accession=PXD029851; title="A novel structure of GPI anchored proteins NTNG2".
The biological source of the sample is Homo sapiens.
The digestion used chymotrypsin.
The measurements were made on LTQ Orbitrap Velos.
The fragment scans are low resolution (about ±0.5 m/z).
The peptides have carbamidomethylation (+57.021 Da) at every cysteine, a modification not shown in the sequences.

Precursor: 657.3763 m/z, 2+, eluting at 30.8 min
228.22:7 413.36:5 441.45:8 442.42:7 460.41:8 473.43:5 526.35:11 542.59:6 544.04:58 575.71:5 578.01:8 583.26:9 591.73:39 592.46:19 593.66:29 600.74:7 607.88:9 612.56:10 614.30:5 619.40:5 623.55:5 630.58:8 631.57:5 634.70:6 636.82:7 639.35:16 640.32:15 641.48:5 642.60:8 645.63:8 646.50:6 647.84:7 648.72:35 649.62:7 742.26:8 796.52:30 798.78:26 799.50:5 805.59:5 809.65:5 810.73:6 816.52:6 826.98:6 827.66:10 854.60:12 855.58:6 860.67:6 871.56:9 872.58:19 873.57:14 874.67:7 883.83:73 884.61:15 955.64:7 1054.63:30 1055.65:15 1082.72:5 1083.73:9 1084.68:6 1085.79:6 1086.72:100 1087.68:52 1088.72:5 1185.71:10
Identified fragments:
ion	m/z
y4	460.41
y7	860.67
y9	1086.72
y9^2	544.04
y10	1185.71
y10^2	593.66
b2	228.22
b7	854.60
b8	955.64
b9	1054.63
b10^2	591.73
precursor-18^2	648.72
b7+i	855.58
b9+i	1055.65
y9+i	1087.68
First choice: KVPEWVDTVKL, probability 99%
PTMs: none
Bonds covered: 7 of 10
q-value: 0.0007
Source protein: Small ribosomal subunit protein eS19 (RPS19, P39019)
Residues: 29-39
Protein's organism: Homo sapiens